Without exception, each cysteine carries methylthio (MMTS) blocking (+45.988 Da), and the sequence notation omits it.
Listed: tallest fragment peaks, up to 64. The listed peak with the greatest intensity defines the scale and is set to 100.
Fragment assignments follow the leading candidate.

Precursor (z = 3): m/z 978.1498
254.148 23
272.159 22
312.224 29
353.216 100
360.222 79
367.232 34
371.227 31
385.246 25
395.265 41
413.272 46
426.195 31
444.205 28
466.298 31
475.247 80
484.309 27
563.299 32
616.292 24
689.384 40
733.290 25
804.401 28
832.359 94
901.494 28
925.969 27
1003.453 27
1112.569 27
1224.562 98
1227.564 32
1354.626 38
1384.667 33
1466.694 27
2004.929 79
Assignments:
563.30,y5+
1003.45,y17++
312.22,b3+ +VVI
413.27,b4+ +T
484.31,b5+ +A
395.27,b4-H2O+
466.30,b5-H2O+
1227.56,b23-NH3++
444.21,PSSTA internal
Plausible peptides:
* VVITAPSSTAPM(+15.99)FVM(+15.99)GVNEDKYTSDLK | 60%
* something else | 40%

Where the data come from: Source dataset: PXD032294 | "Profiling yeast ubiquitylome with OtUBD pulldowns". The sample was prepared from Saccharomyces cerevisiae. Conditions of this sample: material: whole cell lysate, affinity pulldown eluate; medium: YPD; time: mid-exponential phase. The digest was prepared with trypsin. Data were collected on Q Exactive.